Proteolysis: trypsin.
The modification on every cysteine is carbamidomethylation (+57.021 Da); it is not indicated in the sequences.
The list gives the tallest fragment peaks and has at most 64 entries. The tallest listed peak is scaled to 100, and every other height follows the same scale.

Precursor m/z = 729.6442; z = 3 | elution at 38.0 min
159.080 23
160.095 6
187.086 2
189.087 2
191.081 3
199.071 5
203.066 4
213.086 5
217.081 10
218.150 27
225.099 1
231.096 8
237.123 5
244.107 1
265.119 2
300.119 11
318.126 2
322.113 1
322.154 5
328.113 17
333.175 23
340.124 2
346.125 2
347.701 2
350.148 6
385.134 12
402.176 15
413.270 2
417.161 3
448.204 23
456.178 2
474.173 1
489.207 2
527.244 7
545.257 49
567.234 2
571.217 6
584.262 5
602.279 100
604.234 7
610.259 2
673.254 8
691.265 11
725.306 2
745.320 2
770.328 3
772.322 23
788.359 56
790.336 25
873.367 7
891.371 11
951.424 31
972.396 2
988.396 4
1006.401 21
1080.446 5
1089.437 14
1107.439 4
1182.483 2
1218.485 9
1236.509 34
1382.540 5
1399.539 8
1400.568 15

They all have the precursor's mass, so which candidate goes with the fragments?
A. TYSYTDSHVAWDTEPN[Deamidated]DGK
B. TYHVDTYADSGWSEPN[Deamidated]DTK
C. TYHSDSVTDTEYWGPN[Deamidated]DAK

C, namely TYHSDSVTDTEYWGPN[Deamidated]DAK. b and y ions with a match: 2 for A, 5 for B and 19 for C.

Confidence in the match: 0.99
Explained peaks: {"189.087": "internal TD-CO", "199.071": "internal TD-H2O", "203.066": "internal SD", "213.086": "internal PN[Deamidated]", "217.081": "internal TD", "218.150": "y2", "225.099": "internal HS", "231.096": "internal TE", "237.123": "a2", "244.107": "internal WG", "265.119": "b2", "300.119": "internal TDT-H2O", "318.126": "internal TDT", "322.113": "internal HSD-H2O", "322.154": "internal YW-CO", "328.113": "internal PN[Deamidated]D", "333.175": "y3", "340.124": "internal HSD", "346.125": "internal DTE", "350.148": "internal YW", "385.134": "internal GPN[Deamidated]D", "402.176": "b3", "448.204": "y4", "489.207": "b4", "527.244": "y5-H2O", "545.257": "y5", "584.262": "y6-H2O", "602.279": "y6", "604.234": "b5", "673.254": "b6-H2O", "691.265": "b6", "772.322": "b7-H2O", "788.359": "y7", "790.336": "b7", "873.367": "b8-H2O", "891.371": "b8", "951.424": "y8", "988.396": "b9-H2O", "1006.401": "b9", "1080.446": "y9", "1089.437": "b10-H2O", "1107.439": "b10", "1218.485": "b11-H2O", "1236.509": "b11", "1399.539": "b12"}